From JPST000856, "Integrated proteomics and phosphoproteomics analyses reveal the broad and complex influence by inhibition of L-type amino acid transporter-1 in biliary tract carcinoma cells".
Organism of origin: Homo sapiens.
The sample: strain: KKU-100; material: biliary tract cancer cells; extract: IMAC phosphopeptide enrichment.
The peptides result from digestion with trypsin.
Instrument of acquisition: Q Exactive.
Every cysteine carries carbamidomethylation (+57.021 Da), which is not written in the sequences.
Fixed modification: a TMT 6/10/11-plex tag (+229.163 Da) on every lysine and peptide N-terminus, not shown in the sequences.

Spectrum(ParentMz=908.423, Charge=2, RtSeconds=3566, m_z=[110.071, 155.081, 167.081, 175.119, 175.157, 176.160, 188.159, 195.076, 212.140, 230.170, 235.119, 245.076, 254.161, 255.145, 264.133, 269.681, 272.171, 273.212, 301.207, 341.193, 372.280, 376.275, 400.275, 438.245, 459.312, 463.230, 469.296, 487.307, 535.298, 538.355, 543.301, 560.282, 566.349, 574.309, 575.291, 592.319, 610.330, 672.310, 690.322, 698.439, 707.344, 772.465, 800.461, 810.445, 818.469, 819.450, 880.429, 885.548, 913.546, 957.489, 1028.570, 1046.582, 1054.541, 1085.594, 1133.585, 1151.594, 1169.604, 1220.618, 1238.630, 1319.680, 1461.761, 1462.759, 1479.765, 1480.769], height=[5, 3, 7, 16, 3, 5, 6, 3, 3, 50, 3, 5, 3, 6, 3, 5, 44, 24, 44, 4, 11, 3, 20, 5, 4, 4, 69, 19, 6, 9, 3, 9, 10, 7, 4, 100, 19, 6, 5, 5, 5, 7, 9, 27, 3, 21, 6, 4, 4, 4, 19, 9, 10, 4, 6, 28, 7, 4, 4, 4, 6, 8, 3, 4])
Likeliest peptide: AVS(ph)PPHLDGPPS(ph)PR (99%)
Calculated mass: 1814.8321 Da; Share of listed intensity explained: 69%; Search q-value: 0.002; Protein match: Protein PML (PML, P29590); Measured neutral mass: 1814.831 Da
Fragment matches: 110.07 [imm(H)], 155.08 [int(GP)], 175.12 [y1], 230.17 [cleaved tag], 235.12 [int(PH)], 254.16 [y2-H2O], 255.15 [y2-NH3], 272.17 [y2], 273.21 [a1], 301.21 [b1], 341.19 [y3-H3PO4], 372.28 [a2], 400.28 [b2], 438.25 [y4-H3PO4], 463.23 [int(PHLD)], 469.30 [b3-H3PO4], 535.30 [y5-H3PO4], 543.30 [b9-H3PO4^2], 560.28 [int(PPHLD)], 566.35 [b4-H3PO4], 592.32 [y6-H3PO4], 707.34 [y7-H3PO4], 800.46 [b6-H3PO4], 880.43 [b6-H2O], 913.55 [b7-H3PO4], 957.49 [y9-H3PO4], 1028.57 [b8-H3PO4], 1054.54 [y10-H3PO4], 1085.59 [b9-H3PO4], 1151.59 [y11-H3PO4]